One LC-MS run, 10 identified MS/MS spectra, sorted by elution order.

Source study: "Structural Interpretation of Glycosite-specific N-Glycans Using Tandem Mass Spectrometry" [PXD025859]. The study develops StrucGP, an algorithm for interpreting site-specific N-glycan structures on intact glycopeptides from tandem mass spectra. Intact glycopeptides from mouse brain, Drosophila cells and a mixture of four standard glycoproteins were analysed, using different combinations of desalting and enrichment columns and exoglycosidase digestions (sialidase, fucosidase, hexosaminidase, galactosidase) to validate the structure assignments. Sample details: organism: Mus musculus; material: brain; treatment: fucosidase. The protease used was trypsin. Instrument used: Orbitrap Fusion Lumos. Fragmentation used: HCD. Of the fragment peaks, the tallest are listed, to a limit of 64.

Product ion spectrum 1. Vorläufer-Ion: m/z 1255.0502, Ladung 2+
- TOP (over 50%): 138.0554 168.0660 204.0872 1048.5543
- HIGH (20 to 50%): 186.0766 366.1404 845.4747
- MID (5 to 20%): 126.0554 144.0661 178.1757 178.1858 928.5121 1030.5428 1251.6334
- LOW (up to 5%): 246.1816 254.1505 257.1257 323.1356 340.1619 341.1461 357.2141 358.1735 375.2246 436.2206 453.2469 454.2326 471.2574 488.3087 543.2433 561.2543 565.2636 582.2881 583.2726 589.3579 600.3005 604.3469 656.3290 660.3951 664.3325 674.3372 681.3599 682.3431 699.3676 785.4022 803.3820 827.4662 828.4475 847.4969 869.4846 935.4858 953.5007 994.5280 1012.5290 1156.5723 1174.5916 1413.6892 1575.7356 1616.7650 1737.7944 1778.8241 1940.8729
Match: AN[+1663.6082]ATIEVK
Conf.: 90%
Mass error: +4.9 ppm
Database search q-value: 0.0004
Assigned peaks: 138.0554 is ox HexNAc fragment | 1048.5543 is Y1+ | 168.0660 is ox HexNAc-2H2O | 204.0872 is ox HexNAc | 845.4747 is Y0+ | 366.1404 is ox HexHexNAc | 186.0766 is ox HexNAc-H2O | 1251.6334 is Y2+ | 144.0661 is ox HexNAc fragment | 682.3431 is b(7)-NH3+ | 600.3005 is b(6)+ | 583.2726 is b(6)-NH3+ | 453.2469 is b(5)-H2O+ | 488.3087 is y(4)+ | 1413.6892 is Y3+ | 660.3951 is y(6)+ | 375.2246 is y(3)+ | 699.3676 is b(7)+ | 1575.7356 is Y4+ | 582.2881 is b(6)-H2O+ | 589.3579 is y(5)+ | 340.1619 is b(4)-H2O+ | 358.1735 is b(4)+ | 681.3599 is b(7)-H2O+ | 357.2141 is y(3)-H2O+ | 1737.7944 is Y5+ | 257.1257 is b(3)+ | 246.1816 is y(2)+ | 341.1461 is b(4)-NH3+ | 471.2574 is b(5)+ | 454.2326 is b(5)-NH3+

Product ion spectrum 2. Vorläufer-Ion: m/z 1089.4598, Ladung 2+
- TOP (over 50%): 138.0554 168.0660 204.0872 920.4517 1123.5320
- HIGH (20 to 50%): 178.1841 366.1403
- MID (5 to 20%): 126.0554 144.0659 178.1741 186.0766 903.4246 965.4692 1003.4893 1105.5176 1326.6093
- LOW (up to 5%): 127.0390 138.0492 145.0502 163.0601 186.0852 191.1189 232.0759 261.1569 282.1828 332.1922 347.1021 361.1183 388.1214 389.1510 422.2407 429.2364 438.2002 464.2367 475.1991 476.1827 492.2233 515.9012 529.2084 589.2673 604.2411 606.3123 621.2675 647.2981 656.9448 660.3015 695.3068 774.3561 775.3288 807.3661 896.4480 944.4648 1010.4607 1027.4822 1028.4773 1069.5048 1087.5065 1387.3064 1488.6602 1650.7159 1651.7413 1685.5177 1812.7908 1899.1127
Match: LSVEC[+57.0215]AN[+1257.4494]K
Conf.: 90%
Mass error: +5.7 ppm
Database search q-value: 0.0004
Protein match: Synaptophysin (Syp, Q62277)
Assigned peaks: 138.0554 is ox HexNAc fragment | 168.0660 is ox HexNAc-2H2O | 920.4517 is Y0+ | 204.0872 is ox HexNAc | 1123.5320 is Y1+ | 366.1403 is ox HexHexNAc | 186.0766 is ox HexNAc-H2O | 144.0659 is ox HexNAc fragment | 1326.6093 is Y2+ | 492.2233 is y(4)+ | 1488.6602 is Y3+ | 1650.7159 is Y4+ | 261.1569 is y(2)+ | 475.1991 is y(4)-NH3+ | 660.3015 is b(6)+ | 807.3661 is y(7)+ | 282.1828 is b(3)-H2O+ | 429.2364 is b(4)+ | 621.2675 is y(5)+ | 589.2673 is b(5)+ | 1812.7908 is Y5+ | 774.3561 is b(7)+ | 389.1510 is int. VEC[+57.0215] | 604.2411 is y(5)-NH3+ | 476.1827 is int. SVEC[+57.0215] | 361.1183 is int. EC[+57.0215]A | 332.1922 is y(3)+ | 232.0759 is int. C[+57.0215]A

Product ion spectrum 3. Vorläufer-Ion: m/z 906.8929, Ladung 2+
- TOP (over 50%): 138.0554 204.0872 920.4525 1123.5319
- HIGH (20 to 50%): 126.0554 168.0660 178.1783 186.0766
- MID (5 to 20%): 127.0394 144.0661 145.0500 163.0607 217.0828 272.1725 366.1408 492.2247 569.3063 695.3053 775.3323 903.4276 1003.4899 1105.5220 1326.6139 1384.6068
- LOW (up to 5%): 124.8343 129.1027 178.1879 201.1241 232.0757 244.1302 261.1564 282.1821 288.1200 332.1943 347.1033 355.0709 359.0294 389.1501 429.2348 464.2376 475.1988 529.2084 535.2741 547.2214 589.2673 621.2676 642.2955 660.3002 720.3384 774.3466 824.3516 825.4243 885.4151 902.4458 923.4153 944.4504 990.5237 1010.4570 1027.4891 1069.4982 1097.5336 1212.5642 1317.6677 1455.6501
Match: LSVEC[+57.0215]AN[+892.3172]K
Conf.: 90%
Mass error: +5.9 ppm
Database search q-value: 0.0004
Protein match: Synaptophysin (Syp, Q62277)
Assigned peaks: 1123.5319 is Y1+ | 138.0554 is ox HexNAc fragment | 920.4525 is Y0+ | 204.0872 is ox HexNAc | 168.0660 is ox HexNAc-2H2O | 186.0766 is ox HexNAc-H2O | 144.0661 is ox HexNAc fragment | 492.2247 is y(4)+ | 1326.6139 is Y2+ | 366.1408 is ox HexHexNAc | 261.1564 is y(2)+ | 129.1027 is y(1)-H2O+ | 660.3002 is b(6)+ | 244.1302 is y(2)-NH3+ | 332.1943 is y(3)+ | 621.2676 is y(5)+ | 429.2348 is b(4)+ | 282.1821 is b(3)-H2O+ | 475.1988 is y(4)-NH3+ | 774.3466 is b(7)+ | 642.2955 is b(6)-H2O+ | 589.2673 is b(5)+ | 720.3384 is y(6)+ | 232.0757 is int. C[+57.0215]A | 201.1241 is b(2)+ | 389.1501 is int. VEC[+57.0215]

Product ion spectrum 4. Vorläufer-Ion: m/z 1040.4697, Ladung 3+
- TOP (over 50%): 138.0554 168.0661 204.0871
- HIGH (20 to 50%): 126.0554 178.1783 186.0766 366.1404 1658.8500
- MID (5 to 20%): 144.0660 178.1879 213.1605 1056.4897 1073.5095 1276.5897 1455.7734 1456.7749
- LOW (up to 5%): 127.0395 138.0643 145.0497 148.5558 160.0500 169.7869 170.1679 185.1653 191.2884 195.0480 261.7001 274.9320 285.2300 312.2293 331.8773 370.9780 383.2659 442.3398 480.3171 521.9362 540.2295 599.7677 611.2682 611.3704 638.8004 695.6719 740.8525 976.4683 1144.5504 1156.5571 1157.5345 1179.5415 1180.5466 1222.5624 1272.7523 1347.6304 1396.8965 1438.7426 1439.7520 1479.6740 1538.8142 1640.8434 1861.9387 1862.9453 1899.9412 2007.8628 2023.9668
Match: VLVAPPSEEAN[+1663.6082]TTK
Conf.: 90%
Mass error: +5.6 ppm
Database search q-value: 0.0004
Protein match: Excitatory amino acid transporter 2 (Slc1a2, P43006)
Assigned peaks: 138.0554 is ox HexNAc fragment | 204.0871 is ox HexNAc | 168.0661 is ox HexNAc-2H2O | 186.0766 is ox HexNAc-H2O | 1658.8500 is Y1+ | 366.1404 is ox HexHexNAc | 1456.7749 is Y0+ iso1 | 1455.7734 is Y0+ | 144.0660 is ox HexNAc fragment | 213.1605 is b(2)+ | 1056.4897 is y(10)-NH3+ | 1073.5095 is y(10)+ | 312.2293 is b(3)+ | 1144.5504 is y(11)+ | 611.2682 is int. PPSEEA | 185.1653 is a(2)+ | 1862.9453 is Y2+ iso1 | 976.4683 is y(9)+ | 2023.9668 is Y3+ | 383.2659 is b(4)+ | 540.2295 is int. PPSEE | 1861.9387 is Y2+ | 480.3171 is b(5)+

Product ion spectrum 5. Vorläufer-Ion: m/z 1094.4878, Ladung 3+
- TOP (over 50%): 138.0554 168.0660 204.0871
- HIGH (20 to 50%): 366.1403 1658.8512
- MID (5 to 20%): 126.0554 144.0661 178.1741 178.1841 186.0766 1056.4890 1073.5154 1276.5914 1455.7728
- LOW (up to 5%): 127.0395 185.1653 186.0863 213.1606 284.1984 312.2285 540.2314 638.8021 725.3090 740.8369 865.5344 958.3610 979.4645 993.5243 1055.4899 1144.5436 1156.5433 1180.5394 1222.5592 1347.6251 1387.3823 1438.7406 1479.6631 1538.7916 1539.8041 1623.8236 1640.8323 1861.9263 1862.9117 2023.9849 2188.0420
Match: VLVAPPSEEAN[+1825.6610]TTK
Conf.: 90%
Mass error: +5.8 ppm
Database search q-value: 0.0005
Protein match: Excitatory amino acid transporter 2 (Slc1a2, P43006)
Assigned peaks: 138.0554 is ox HexNAc fragment | 204.0871 is ox HexNAc | 168.0660 is ox HexNAc-2H2O | 366.1403 is ox HexHexNAc | 1658.8512 is Y1+ | 186.0766 is ox HexNAc-H2O | 1455.7728 is Y0+ | 1056.4890 is y(10)-NH3+ | 144.0661 is ox HexNAc fragment | 1073.5154 is y(10)+ | 213.1606 is b(2)+ | 312.2285 is b(3)+ | 185.1653 is a(2)+ | 1144.5436 is y(11)+ | 2023.9849 is Y3+ | 993.5243 is b(10)+ | 1861.9263 is Y2+ | 540.2314 is int. PPSEE | 186.0863 is int. AN | 284.1984 is int. LVA | 1055.4899 is y(10)-H2O+

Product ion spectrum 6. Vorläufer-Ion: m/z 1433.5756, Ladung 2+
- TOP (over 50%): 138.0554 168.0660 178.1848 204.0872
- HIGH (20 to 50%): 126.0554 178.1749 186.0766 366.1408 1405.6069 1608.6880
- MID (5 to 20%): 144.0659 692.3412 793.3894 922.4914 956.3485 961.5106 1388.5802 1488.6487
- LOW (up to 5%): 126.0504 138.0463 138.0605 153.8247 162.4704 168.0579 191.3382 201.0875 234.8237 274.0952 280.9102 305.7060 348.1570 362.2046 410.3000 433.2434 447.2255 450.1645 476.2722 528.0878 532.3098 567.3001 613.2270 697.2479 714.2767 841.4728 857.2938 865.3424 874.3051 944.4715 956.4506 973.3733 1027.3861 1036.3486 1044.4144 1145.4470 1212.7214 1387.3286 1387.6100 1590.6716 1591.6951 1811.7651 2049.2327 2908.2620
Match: DYGN[+1460.5288]YTC[+57.0215]VATNK
Conf.: 90%
Mass error: +3.4 ppm
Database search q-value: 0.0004
Assigned peaks: 138.0554 is ox HexNAc fragment | 204.0872 is ox HexNAc | 168.0660 is ox HexNAc-2H2O | 1608.6880 is Y1+ | 186.0766 is ox HexNAc-H2O | 366.1408 is ox HexHexNAc | 1405.6069 is Y0+ | 692.3412 is y(6)+ | 144.0659 is ox HexNAc fragment | 956.3485 is b(8)-NH3+ | 793.3894 is y(7)+ | 973.3733 is b(8)+ | 433.2434 is y(4)+ | 1811.7651 is Y2+ | 956.4506 is y(8)+ | 874.3051 is b(7)+ | 697.2479 is b(6)-NH3+ | 362.2046 is y(3)+ | 532.3098 is y(5)+ | 613.2270 is b(5)+ | 1027.3861 is b(9)-NH3+ | 714.2767 is b(6)+ | 1044.4144 is b(9)+ | 450.1645 is b(4)+

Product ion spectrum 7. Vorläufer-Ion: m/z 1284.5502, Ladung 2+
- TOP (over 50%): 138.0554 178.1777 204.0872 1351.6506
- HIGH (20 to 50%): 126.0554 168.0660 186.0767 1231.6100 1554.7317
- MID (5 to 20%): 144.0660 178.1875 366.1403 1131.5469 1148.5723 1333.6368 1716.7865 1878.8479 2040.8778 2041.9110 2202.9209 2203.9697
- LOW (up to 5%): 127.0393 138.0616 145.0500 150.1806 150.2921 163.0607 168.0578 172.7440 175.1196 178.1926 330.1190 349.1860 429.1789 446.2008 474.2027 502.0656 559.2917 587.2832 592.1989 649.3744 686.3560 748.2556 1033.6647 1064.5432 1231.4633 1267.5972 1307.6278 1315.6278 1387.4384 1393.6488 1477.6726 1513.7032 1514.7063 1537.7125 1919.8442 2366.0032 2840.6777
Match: GTEWLVNSSR carrying about 1420 Da of N-glycan of unsettled composition
Conf.: 90%
Assigned peaks: 1351.6506 is Y1+ | 204.0872 is ox HexNAc | 138.0554 is ox HexNAc fragment | 1554.7317 is Y2+ | 168.0660 is ox HexNAc-2H2O | 186.0767 is ox HexNAc-H2O | 1716.7865 is Y3+ | 1148.5723 is Y0+ | 144.0660 is ox HexNAc fragment | 366.1403 is ox HexHexNAc | 1878.8479 is Y4+ | 175.1196 is y(1)+ | 587.2832 is b(5)+ | 686.3560 is b(6)+ | 446.2008 is y(4)-NH3+ | 559.2917 is a(5)+ | 474.2027 is b(4)+ | 349.1860 is y(3)+

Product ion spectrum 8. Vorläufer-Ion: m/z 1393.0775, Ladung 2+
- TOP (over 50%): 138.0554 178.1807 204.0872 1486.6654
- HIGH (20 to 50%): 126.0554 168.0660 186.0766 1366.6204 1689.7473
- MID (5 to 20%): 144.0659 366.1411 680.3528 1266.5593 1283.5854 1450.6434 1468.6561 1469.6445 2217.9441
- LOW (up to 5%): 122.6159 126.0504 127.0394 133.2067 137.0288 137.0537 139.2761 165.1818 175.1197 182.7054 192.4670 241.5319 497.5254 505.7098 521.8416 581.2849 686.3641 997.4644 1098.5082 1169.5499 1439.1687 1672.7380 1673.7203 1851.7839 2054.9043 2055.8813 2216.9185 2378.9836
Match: N[+1501.5553]ATGMEVGWYR
Conf.: 90%
Mass error: +3.1 ppm
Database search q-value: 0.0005
Assigned peaks: 204.0872 is ox HexNAc | 138.0554 is ox HexNAc fragment | 1486.6654 is Y1+ | 168.0660 is ox HexNAc-2H2O | 186.0766 is ox HexNAc-H2O | 1689.7473 is Y2+ | 1283.5854 is Y0+ | 144.0659 is ox HexNAc fragment | 680.3528 is y(5)+ | 366.1411 is ox HexHexNAc | 1098.5082 is y(9)+ | 1169.5499 is y(10)+ | 1851.7839 is Y3+ | 581.2849 is y(4)+ | 997.4644 is y(8)+ | 175.1197 is y(1)+

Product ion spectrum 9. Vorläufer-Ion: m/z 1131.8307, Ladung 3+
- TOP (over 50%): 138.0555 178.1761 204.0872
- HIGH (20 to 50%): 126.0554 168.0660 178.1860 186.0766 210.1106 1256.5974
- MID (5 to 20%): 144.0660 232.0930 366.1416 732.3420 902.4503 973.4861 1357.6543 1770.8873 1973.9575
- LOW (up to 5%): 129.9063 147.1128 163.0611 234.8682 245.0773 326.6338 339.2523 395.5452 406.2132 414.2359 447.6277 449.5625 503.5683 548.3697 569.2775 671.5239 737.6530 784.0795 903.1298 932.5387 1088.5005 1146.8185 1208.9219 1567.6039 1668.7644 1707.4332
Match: ISN[+1622.5816]VTPADAGIYYC[+57.0215]VK
Conf.: 90%
Mass error: +6.7 ppm
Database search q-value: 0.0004
Protein match: Tyrosine-protein phosphatase non-receptor type substrate 1 (Sirpa, P97797)
Assigned peaks: 204.0872 is ox HexNAc | 138.0555 is ox HexNAc fragment | 168.0660 is ox HexNAc-2H2O | 1256.5974 is y(11)+ | 186.0766 is ox HexNAc-H2O | 1973.9575 is Y1+ | 1357.6543 is y(12)+ | 732.3420 is y(5)+ | 144.0660 is ox HexNAc fragment | 1770.8873 is Y0+ | 366.1416 is ox HexHexNAc | 973.4861 is y(8)+ | 902.4503 is y(7)+ | 414.2359 is b(4)+ | 1088.5005 is y(9)+ | 406.2132 is y(3)+ | 569.2775 is y(4)+ | 147.1128 is y(1)+

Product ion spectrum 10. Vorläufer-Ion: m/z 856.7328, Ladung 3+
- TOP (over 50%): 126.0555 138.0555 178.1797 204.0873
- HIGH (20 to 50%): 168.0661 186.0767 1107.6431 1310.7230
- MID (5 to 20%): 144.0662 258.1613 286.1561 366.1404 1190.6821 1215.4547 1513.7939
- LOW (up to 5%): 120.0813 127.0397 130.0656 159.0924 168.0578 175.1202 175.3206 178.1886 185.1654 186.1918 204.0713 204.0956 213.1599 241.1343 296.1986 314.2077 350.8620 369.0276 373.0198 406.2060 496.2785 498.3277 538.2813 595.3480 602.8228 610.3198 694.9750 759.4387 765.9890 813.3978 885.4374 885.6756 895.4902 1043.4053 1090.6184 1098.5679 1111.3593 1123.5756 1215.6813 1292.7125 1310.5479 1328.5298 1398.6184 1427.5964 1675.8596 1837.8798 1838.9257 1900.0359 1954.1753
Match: VLTLAN[+1460.5288]FTTK
Conf.: 90%
Mass error: +5.5 ppm
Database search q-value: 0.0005
Protein match: Thy-1 membrane glycoprotein (Thy1, P01831)
Assigned peaks: 138.0555 is ox HexNAc fragment | 204.0873 is ox HexNAc | 168.0661 is ox HexNAc-2H2O | 1310.7230 is Y1+ | 186.0767 is ox HexNAc-H2O | 1107.6431 is Y0+ | 366.1404 is ox HexHexNAc | 144.0662 is ox HexNAc fragment | 1513.7939 is Y2+ | 610.3198 is y(5)+ | 496.2785 is y(4)+ | 759.4387 is b(7)+ | 185.1654 is a(2)+ | 895.4902 is y(8)+ | 120.0813 is imm(F) | 595.3480 is b(6)-NH3+ | 498.3277 is b(5)+ | 314.2077 is b(3)+ | 296.1986 is b(3)-H2O+ | 1675.8596 is Y3+ | 213.1599 is b(2)+